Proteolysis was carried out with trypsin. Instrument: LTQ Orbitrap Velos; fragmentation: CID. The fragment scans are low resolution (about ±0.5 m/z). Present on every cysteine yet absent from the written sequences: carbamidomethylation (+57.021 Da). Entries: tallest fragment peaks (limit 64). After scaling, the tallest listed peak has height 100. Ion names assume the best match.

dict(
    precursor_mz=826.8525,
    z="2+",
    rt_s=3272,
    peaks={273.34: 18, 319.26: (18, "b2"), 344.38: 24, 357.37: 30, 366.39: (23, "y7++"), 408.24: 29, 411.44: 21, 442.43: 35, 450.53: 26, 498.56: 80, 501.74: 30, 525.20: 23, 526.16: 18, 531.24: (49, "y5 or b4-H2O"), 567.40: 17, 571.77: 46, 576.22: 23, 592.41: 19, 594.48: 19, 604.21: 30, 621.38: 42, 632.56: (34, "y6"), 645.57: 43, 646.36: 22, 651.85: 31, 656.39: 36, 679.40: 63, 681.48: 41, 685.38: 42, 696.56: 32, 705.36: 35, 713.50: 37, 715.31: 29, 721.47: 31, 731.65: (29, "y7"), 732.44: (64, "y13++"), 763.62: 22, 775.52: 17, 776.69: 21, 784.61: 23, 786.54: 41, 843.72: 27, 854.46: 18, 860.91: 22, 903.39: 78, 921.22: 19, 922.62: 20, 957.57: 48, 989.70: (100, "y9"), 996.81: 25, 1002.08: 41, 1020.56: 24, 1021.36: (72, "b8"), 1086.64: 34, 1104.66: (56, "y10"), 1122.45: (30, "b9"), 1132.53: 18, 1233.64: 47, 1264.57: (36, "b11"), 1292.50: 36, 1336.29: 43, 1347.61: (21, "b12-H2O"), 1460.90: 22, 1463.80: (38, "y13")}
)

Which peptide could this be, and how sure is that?
1) [Acetyl]-M[Oxidation]EDDDEEVTAATLR (confident, 99%)